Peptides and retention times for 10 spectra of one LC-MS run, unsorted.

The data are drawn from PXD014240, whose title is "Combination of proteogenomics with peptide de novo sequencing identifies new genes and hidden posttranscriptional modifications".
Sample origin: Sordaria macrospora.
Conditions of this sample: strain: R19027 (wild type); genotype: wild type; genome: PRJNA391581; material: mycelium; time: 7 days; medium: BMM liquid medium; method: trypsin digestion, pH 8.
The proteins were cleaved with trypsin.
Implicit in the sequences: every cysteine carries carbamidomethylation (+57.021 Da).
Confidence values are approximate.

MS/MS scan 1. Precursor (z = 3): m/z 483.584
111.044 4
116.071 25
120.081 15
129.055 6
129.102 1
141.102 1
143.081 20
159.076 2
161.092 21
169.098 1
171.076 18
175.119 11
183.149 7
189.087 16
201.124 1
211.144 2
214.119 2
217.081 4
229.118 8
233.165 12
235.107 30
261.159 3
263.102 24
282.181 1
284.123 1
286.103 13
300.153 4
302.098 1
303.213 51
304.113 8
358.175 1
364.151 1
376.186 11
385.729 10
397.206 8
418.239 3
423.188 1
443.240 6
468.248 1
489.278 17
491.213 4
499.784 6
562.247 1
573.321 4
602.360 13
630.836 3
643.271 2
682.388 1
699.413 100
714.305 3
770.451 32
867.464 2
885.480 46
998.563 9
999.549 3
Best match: STDFLDAPIADKR (confident)
Identified fragments:
111.044 4 n/a
116.071 25 n/a
120.081 15 imm F
129.055 6 n/a
129.102 1 n/a
141.102 1 int AP-CO
143.081 20 n/a
159.076 2 n/a
161.092 21 a2
169.098 1 int AP
171.076 18 b2-H2O
175.119 11 y1
183.149 7 int PI-CO
189.087 16 b2
201.124 1 int LD-CO
211.144 2 int PI
214.119 2 n/a
217.081 4 int TD
229.118 8 int LD
233.165 12 int FL-CO
235.107 30 int DF-CO
261.159 3 int FL
263.102 24 int DF
282.181 1 int API
284.123 1 int DAP
286.103 13 b3-H2O
300.153 4 int LDA
302.098 1 n/a
303.213 51 y2
304.113 8 b3
358.175 1 n/a
364.151 1 int TDF
376.186 11 int DFL
385.729 10 y7 2+
397.206 8 int LDAP
418.239 3 y3
423.188 1 n/a
443.240 6 y8 2+
468.248 1 n/a
489.278 17 y4
491.213 4 int DFLD
499.784 6 y9 2+
562.247 1 n/a
573.321 4 y10 2+
602.360 13 y5
630.836 3 y11 2+
643.271 2 n/a
682.388 1 y6-NH3
699.413 100 y6
714.305 3 n/a
770.451 32 y7
867.464 2 y8-H2O
885.480 46 y8
998.563 9 y9
999.549 3 n/a
RT: 41.6 min

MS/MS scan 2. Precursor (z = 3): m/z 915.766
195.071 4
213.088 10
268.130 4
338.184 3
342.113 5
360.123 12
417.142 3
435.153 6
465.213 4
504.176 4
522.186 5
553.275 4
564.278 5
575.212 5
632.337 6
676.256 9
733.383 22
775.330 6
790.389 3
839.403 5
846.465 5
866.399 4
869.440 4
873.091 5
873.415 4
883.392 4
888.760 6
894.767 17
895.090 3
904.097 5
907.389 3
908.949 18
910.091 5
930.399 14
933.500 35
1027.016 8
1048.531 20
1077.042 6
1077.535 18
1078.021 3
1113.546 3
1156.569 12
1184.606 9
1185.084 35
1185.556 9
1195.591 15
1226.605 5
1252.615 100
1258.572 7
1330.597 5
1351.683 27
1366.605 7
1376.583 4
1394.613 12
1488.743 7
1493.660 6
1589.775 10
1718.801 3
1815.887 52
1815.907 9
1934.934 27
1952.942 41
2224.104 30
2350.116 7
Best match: (+42.01)-STM(+15.99)GSATVHPETHVGFDSITSQIER (confident)
Identified fragments:
195.071 4 n/a
213.088 10 b2-H2O
268.130 4 n/a
338.184 3 int TVH
342.113 5 n/a
360.123 12 b3-H2O
417.142 3 b4-H2O
435.153 6 b4
465.213 4 n/a
504.176 4 b5-H2O
522.186 5 b5
553.275 4 n/a
564.278 5 int PETHV
575.212 5 b6-H2O
632.337 6 y5
676.256 9 b7-H2O
733.383 22 y6
775.330 6 b8-H2O
790.389 3 n/a
839.403 5 n/a
846.465 5 y7
866.399 4 b9-CH4SO
869.440 4 n/a
873.091 5 n/a
873.415 4 n/a
883.392 4 n/a
888.760 6 n/a
894.767 17 n/a
895.090 3 n/a
904.097 5 n/a
907.389 3 n/a
908.949 18 n/a
910.091 5 prec-NH3 3+
930.399 14 b9
933.500 35 y8
1027.016 8 n/a
1048.531 20 y9
1077.042 6 y19 2+
1077.535 18 n/a
1078.021 3 n/a
1113.546 3 n/a
1156.569 12 n/a
1184.606 9 n/a
1185.084 35 n/a
1185.556 9 n/a
1195.591 15 y10
1226.605 5 n/a
1252.615 100 y11
1258.572 7 n/a
1330.597 5 b13-CH4SO
1351.683 27 y12
1366.605 7 a13
1376.583 4 b13-H2O
1394.613 12 b13
1488.743 7 y13
1493.660 6 b14
1589.775 10 y14
1718.801 3 n/a
1815.887 52 y16
1815.907 9 n/a
1934.934 27 y17-H2O
1952.942 41 y17
2224.104 30 y20
2350.116 7 y22-H2O
RT: 55.7 min

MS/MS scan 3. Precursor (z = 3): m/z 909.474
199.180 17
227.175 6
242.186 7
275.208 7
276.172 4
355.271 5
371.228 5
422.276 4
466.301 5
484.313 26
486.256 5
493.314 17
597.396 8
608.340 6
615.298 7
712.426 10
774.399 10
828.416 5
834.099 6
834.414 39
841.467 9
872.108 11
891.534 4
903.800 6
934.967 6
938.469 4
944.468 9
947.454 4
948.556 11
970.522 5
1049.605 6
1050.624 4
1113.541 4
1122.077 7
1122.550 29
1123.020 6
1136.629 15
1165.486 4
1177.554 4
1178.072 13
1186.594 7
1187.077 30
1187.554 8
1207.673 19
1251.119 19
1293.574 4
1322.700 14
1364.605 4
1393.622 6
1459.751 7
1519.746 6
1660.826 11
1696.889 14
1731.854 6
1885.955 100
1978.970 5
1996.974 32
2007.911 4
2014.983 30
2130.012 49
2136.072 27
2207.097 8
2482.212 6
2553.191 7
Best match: ILKEIDEPGAGSGHDASTGGLLDAFKK (confident)
Identified fragments:
199.180 17 a2
227.175 6 b2
242.186 7 int LK
275.208 7 y2
276.172 4 int FK
355.271 5 b3
371.228 5 int LKE
422.276 4 y3
466.301 5 b4-H2O
484.313 26 b4
486.256 5 int KEID
493.314 17 y4
597.396 8 b5
608.340 6 y5
615.298 7 n/a
712.426 10 b6
774.399 10 n/a
828.416 5 n/a
834.099 6 n/a
834.414 39 n/a
841.467 9 b7
872.108 11 n/a
891.534 4 y8
903.800 6 prec-NH3 3+
934.967 6 y20-NH3 2+
938.469 4 n/a
944.468 9 n/a
947.454 4 n/a
948.556 11 y9
970.522 5 n/a
1049.605 6 y10
1050.624 4 n/a
1113.541 4 y23-NH3 2+
1122.077 7 n/a
1122.550 29 n/a
1123.020 6 n/a
1136.629 15 y11
1165.486 4 n/a
1177.554 4 y24-H2O 2+
1178.072 13 y24-NH3 2+
1186.594 7 n/a
1187.077 30 n/a
1187.554 8 n/a
1207.673 19 y12
1251.119 19 n/a
1293.574 4 n/a
1322.700 14 y13
1364.605 4 n/a
1393.622 6 n/a
1459.751 7 y14
1519.746 6 b15
1660.826 11 y17
1696.889 14 n/a
1731.854 6 y18
1885.955 100 y20
1978.970 5 n/a
1996.974 32 y21-H2O
2007.911 4 n/a
2014.983 30 y21
2130.012 49 y22
2136.072 27 n/a
2207.097 8 n/a
2482.212 6 y25-H2O
2553.191 7 n/a
RT: 47.8 min

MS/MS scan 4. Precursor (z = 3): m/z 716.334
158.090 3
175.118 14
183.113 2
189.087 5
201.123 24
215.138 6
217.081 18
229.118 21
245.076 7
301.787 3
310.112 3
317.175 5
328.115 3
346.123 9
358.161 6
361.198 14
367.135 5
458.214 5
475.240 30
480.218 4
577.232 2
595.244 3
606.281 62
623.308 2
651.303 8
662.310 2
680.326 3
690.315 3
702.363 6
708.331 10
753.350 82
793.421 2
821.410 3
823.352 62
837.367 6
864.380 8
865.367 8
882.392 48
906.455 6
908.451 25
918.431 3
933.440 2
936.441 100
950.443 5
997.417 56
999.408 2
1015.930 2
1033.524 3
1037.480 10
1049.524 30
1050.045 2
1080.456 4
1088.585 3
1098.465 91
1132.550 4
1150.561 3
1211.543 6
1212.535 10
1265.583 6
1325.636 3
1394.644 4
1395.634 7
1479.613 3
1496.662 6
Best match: VEEVGHGDIITDEFMNWR (confident)
Identified fragments:
158.090 3 y1-NH3
175.118 14 y1
183.113 2 n/a
189.087 5 int TD-CO
201.123 24 a2
215.138 6 int IT
217.081 18 int TD
229.118 21 b2
245.076 7 int DE
301.787 3 n/a
310.112 3 int HGD
317.175 5 n/a
328.115 3 int TDE-H2O
346.123 9 int TDE
358.161 6 b3
361.198 14 y2
367.135 5 int GHGD
458.214 5 y3-NH3
475.240 30 y3
480.218 4 n/a
577.232 2 n/a
595.244 3 n/a
606.281 62 y4
623.308 2 n/a
651.303 8 b6
662.310 2 n/a
680.326 3 n/a
690.315 3 b7-H2O
702.363 6 n/a
708.331 10 b7
753.350 82 y5
793.421 2 n/a
821.410 3 n/a
823.352 62 b8
837.367 6 y14-NH3 2+
864.380 8 y6-H2O
865.367 8 y6-NH3
882.392 48 y6
906.455 6 n/a
908.451 25 a9
918.431 3 b9-H2O
933.440 2 n/a
936.441 100 b9
950.443 5 n/a
997.417 56 y7
999.408 2 n/a
1015.930 2 n/a
1033.524 3 n/a
1037.480 10 n/a
1049.524 30 b10
1050.045 2 n/a
1080.456 4 y8-H2O
1088.585 3 n/a
1098.465 91 y8
1132.550 4 b11-H2O
1150.561 3 b11
1211.543 6 y9
1212.535 10 n/a
1265.583 6 n/a
1325.636 3 n/a
1394.644 4 b13
1395.634 7 n/a
1479.613 3 n/a
1496.662 6 n/a
RT: 69.7 min

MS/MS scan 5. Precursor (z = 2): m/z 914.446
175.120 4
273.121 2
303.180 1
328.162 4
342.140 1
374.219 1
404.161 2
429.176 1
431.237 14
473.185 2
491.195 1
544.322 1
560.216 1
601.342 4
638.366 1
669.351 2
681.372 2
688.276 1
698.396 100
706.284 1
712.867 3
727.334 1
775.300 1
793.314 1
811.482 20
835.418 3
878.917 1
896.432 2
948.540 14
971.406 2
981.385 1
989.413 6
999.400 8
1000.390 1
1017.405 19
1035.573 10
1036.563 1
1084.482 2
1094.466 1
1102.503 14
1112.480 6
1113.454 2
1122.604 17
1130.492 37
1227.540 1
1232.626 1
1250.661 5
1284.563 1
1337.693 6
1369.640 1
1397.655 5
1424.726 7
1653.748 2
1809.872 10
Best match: ASGGMSSQSSHLPGIGAQR (confident)
Identified fragments:
175.120 4 y1
273.121 2 b4
303.180 1 y2
328.162 4 n/a
342.140 1 n/a
374.219 1 y3
404.161 2 b5
429.176 1 n/a
431.237 14 y4
473.185 2 b6-H2O
491.195 1 b6
544.322 1 y5
560.216 1 b7-H2O
601.342 4 y6
638.366 1 n/a
669.351 2 y13 2+
681.372 2 y7-NH3
688.276 1 b8-H2O
698.396 100 y7
706.284 1 b8
712.867 3 y14 2+
727.334 1 n/a
775.300 1 b9-H2O
793.314 1 b9
811.482 20 y8
835.418 3 y17 2+
878.917 1 y18 2+
896.432 2 n/a
948.540 14 y9
971.406 2 n/a
981.385 1 n/a
989.413 6 a11
999.400 8 b11-H2O
1000.390 1 b11-NH3
1017.405 19 b11
1035.573 10 y10
1036.563 1 n/a
1084.482 2 n/a
1094.466 1 n/a
1102.503 14 a12
1112.480 6 b12-H2O
1113.454 2 b12-NH3
1122.604 17 y11
1130.492 37 b12
1227.540 1 b13
1232.626 1 n/a
1250.661 5 y12
1284.563 1 b14
1337.693 6 y13
1369.640 1 n/a
1397.655 5 b15
1424.726 7 y14
1653.748 2 b18
1809.872 10 n/a
RT: 24.8 min

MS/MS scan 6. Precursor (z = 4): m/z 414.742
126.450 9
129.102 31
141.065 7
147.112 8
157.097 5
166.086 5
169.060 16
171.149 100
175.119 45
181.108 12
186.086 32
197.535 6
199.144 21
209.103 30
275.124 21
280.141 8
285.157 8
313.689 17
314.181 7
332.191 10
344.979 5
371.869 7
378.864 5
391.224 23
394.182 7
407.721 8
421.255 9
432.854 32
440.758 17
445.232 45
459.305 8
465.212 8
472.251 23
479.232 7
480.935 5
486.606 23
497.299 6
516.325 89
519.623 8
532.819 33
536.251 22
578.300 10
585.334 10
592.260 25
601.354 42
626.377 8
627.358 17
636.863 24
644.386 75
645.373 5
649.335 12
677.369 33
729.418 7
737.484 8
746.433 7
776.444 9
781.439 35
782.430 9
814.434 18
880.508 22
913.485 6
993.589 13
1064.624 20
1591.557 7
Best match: VVGQAHAIVHQGGVKR (confident)
Identified fragments:
126.450 9 n/a
129.102 31 int VG-CO
141.065 7 n/a
147.112 8 n/a
157.097 5 int VG
166.086 5 n/a
169.060 16 n/a
171.149 100 a2
175.119 45 y1
181.108 12 int AH-CO
186.086 32 int GQ
197.535 6 n/a
199.144 21 b2
209.103 30 int AH
275.124 21 n/a
280.141 8 int AHA
285.157 8 int VGQ
313.689 17 n/a
314.181 7 y6-NH3 2+
332.191 10 n/a
344.979 5 n/a
371.869 7 n/a
378.864 5 n/a
391.224 23 y7 2+
394.182 7 int GQAH
407.721 8 n/a
421.255 9 int HAIV
432.854 32 n/a
440.758 17 y8 2+
445.232 45 n/a
459.305 8 y4
465.212 8 n/a
472.251 23 n/a
479.232 7 n/a
480.935 5 n/a
486.606 23 y14 3+
497.299 6 y9 2+
516.325 89 y5
519.623 8 y15 3+
532.819 33 y10 2+
536.251 22 n/a
578.300 10 n/a
585.334 10 n/a
592.260 25 n/a
601.354 42 y11 2+
626.377 8 n/a
627.358 17 y6-NH3
636.863 24 y12 2+
644.386 75 y6
645.373 5 n/a
649.335 12 n/a
677.369 33 b14 2+
729.418 7 y14 2+
737.484 8 n/a
746.433 7 n/a
776.444 9 b8
781.439 35 y7
782.430 9 n/a
814.434 18 n/a
880.508 22 y8
913.485 6 n/a
993.589 13 y9
1064.624 20 y10
1591.557 7 n/a
Probable co-eluting peptide: HHGIM(+15.99)IGM(+15.99)GQK (3+), giving 147.112 [y1] | 275.124 [b2] | 332.191 [y3] | 445.232 [b4] | 536.251 [y5] | 649.335 [y6]
RT: 5.9 min

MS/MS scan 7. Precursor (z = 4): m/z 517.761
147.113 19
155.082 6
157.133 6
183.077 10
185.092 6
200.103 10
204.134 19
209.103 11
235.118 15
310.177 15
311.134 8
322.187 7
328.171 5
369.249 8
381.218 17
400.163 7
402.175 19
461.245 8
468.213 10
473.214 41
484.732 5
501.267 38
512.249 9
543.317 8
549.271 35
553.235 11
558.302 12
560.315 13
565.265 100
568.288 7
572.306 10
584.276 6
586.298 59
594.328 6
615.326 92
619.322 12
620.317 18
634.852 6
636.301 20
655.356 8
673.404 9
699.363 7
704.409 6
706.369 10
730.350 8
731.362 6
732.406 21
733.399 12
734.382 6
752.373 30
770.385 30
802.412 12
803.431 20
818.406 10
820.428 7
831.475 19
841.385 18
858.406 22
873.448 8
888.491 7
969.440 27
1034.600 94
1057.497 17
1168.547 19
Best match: TYHAIPSLQAQQDPHAYK (confident)
Identified fragments:
147.113 19 y1
155.082 6 n/a
157.133 6 n/a
183.077 10 n/a
185.092 6 n/a
200.103 10 n/a
204.134 19 n/a
209.103 11 n/a
235.118 15 n/a
310.177 15 y2
311.134 8 n/a
322.187 7 int HAI
328.171 5 n/a
369.249 8 n/a
381.218 17 y3
400.163 7 n/a
402.175 19 b3
461.245 8 n/a
468.213 10 n/a
473.214 41 b4
484.732 5 y8-H2O 2+
501.267 38 n/a
512.249 9 n/a
543.317 8 n/a
549.271 35 n/a
553.235 11 n/a
558.302 12 a5
560.315 13 n/a
565.265 100 n/a
568.288 7 b5-H2O
572.306 10 n/a
584.276 6 y10-H2O 2+
586.298 59 b5
594.328 6 n/a
615.326 92 y5
619.322 12 n/a
620.317 18 n/a
634.852 6 n/a
636.301 20 n/a
655.356 8 n/a
673.404 9 n/a
699.363 7 n/a
704.409 6 n/a
706.369 10 n/a
730.350 8 y6
731.362 6 n/a
732.406 21 n/a
733.399 12 n/a
734.382 6 n/a
752.373 30 b7-H2O
770.385 30 b7
802.412 12 n/a
803.431 20 n/a
818.406 10 n/a
820.428 7 n/a
831.475 19 n/a
841.385 18 y7-NH3
858.406 22 y7
873.448 8 n/a
888.491 7 n/a
969.440 27 y8-NH3
1034.600 94 n/a
1057.497 17 y9
1168.547 19 y10-NH3
Probable co-eluting peptide: RDLAYLVGK (2+), giving 204.134 [y2] | 619.322 [b5] | 732.406 [b6] | 831.475 [b7] | 888.491 [b8]
RT: 29.1 min

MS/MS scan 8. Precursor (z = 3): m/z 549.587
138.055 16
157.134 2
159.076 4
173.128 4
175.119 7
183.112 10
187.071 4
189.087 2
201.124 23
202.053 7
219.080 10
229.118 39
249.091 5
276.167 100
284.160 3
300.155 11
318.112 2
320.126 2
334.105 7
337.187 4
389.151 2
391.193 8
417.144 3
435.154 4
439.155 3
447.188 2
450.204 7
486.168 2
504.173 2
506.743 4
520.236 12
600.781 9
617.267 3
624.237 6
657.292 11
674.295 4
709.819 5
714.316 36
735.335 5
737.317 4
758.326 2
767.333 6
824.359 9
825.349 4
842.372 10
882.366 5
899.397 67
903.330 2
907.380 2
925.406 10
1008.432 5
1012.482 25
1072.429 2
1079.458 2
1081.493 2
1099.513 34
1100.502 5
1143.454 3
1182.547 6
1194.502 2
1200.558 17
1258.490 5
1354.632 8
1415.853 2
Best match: IDAM(+15.99)TSLGQGHEDTR (confident)
Identified fragments:
138.055 16 n/a
157.134 2 n/a
159.076 4 int DA-CO
173.128 4 n/a
175.119 7 y1
183.112 10 n/a
187.071 4 int DA
189.087 2 int TS
201.124 23 a2
202.053 7 n/a
219.080 10 int AM(+15.99)
229.118 39 b2
249.091 5 int M(+15.99)T
276.167 100 y2
284.160 3 n/a
300.155 11 b3
318.112 2 n/a
320.126 2 int AM(+15.99)T
334.105 7 int DAM(+15.99)
337.187 4 n/a
389.151 2 n/a
391.193 8 y3
417.144 3 n/a
435.154 4 int DAM(+15.99)T
439.155 3 int GHED
447.188 2 b4
450.204 7 y8 2+
486.168 2 n/a
504.173 2 n/a
506.743 4 y9 2+
520.236 12 y4
600.781 9 y11 2+
617.267 3 n/a
624.237 6 n/a
657.292 11 y5
674.295 4 y12 2+
709.819 5 y13 2+
714.316 36 y6
735.335 5 y14-CH4SO 2+
737.317 4 n/a
758.326 2 y14-H2O 2+
767.333 6 y14 2+
824.359 9 y7-H2O
825.349 4 y7-NH3
842.372 10 y7
882.366 5 y8-NH3
899.397 67 y8
903.330 2 n/a
907.380 2 n/a
925.406 10 n/a
1008.432 5 n/a
1012.482 25 y9
1072.429 2 n/a
1079.458 2 n/a
1081.493 2 y10-H2O
1099.513 34 y10
1100.502 5 n/a
1143.454 3 n/a
1182.547 6 y11-H2O
1194.502 2 n/a
1200.558 17 y11
1258.490 5 n/a
1354.632 8 y13-CH4SO
1415.853 2 n/a
RT: 15.4 min

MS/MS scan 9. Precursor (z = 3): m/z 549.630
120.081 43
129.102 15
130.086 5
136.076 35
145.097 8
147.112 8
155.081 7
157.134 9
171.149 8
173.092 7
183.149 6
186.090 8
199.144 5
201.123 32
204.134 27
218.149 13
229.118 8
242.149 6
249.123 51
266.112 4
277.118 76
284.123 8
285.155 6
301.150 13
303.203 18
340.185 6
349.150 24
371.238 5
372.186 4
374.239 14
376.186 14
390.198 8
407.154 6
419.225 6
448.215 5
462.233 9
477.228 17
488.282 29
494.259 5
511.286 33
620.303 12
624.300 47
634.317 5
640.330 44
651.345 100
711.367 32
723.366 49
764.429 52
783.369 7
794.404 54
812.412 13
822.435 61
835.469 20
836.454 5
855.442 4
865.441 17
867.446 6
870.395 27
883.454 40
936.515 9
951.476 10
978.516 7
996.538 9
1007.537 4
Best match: KGDPIEATAIYNAVGK (confident)
Identified fragments:
120.081 43 n/a
129.102 15 y1-H2O
130.086 5 y1-NH3
136.076 35 imm Y
145.097 8 int AT-CO
147.112 8 y1
155.081 7 int AT-H2O
157.134 9 n/a
171.149 8 n/a
173.092 7 int AT
183.149 6 n/a
186.090 8 n/a
199.144 5 n/a
201.123 32 n/a
204.134 27 y2
218.149 13 n/a
229.118 8 n/a
242.149 6 n/a
249.123 51 n/a
266.112 4 n/a
277.118 76 n/a
284.123 8 b3-NH3
285.155 6 int NAV
301.150 13 b3
303.203 18 y3
340.185 6 int PIE
349.150 24 int YNA
371.238 5 n/a
372.186 4 n/a
374.239 14 y4
376.186 14 n/a
390.198 8 n/a
407.154 6 n/a
419.225 6 n/a
448.215 5 int YNAV
462.233 9 int AIYN
477.228 17 n/a
488.282 29 y5
494.259 5 b5-NH3
511.286 33 b5
620.303 12 n/a
624.300 47 n/a
634.317 5 y6-NH3
640.330 44 b6
651.345 100 y6
711.367 32 b7
723.366 49 n/a
764.429 52 y7
783.369 7 n/a
794.404 54 b8-H2O
812.412 13 b8
822.435 61 n/a
835.469 20 y8
836.454 5 n/a
855.442 4 n/a
865.441 17 b9-H2O
867.446 6 n/a
870.395 27 n/a
883.454 40 b9
936.515 9 y9
951.476 10 n/a
978.516 7 b10-H2O
996.538 9 b10
1007.537 4 n/a
RT: 45.6 min

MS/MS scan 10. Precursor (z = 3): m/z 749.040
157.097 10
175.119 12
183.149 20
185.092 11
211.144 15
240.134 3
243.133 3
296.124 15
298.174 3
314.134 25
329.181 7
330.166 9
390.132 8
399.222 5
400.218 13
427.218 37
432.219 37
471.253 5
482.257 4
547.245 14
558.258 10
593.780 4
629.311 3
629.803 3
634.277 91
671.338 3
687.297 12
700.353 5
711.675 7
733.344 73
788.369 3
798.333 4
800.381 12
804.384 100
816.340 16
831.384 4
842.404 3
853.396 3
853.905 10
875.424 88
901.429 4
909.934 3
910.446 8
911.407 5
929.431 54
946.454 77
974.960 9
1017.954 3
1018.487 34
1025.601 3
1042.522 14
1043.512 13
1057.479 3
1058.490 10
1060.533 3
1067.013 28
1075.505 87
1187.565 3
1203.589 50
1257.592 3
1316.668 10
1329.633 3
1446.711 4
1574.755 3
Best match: IPSELMEEIKEAAAVSDQER (confident)
Identified fragments:
157.097 10 int PS-CO
175.119 12 y1
183.149 20 a2
185.092 11 int PS
211.144 15 b2
240.134 3 n/a
243.133 3 int EL
296.124 15 int PSE-H2O
298.174 3 b3
314.134 25 int PSE
329.181 7 int KEA
330.166 9 int SEL
390.132 8 int MEE
399.222 5 a4
400.218 13 int KEAA
427.218 37 b4
432.219 37 y3
471.253 5 n/a
482.257 4 n/a
547.245 14 y4
558.258 10 int PSELM
593.780 4 y11-NH3 2+
629.311 3 n/a
629.803 3 n/a
634.277 91 y5
671.338 3 b6
687.297 12 int PSELME
700.353 5 n/a
711.675 7 n/a
733.344 73 y6
788.369 3 n/a
798.333 4 n/a
800.381 12 b7
804.384 100 y7
816.340 16 n/a
831.384 4 n/a
842.404 3 n/a
853.396 3 y15 2+
853.905 10 n/a
875.424 88 y8
901.429 4 y16-NH3 2+
909.934 3 y16 2+
910.446 8 n/a
911.407 5 b8-H2O
929.431 54 b8
946.454 77 y9
974.960 9 n/a
1017.954 3 n/a
1018.487 34 n/a
1025.601 3 n/a
1042.522 14 b9
1043.512 13 n/a
1057.479 3 y10-H2O
1058.490 10 y10-NH3
1060.533 3 n/a
1067.013 28 n/a
1075.505 87 y10
1187.565 3 n/a
1203.589 50 y11
1257.592 3 n/a
1316.668 10 y12
1329.633 3 n/a
1446.711 4 n/a
1574.755 3 y14
RT: 71.6 min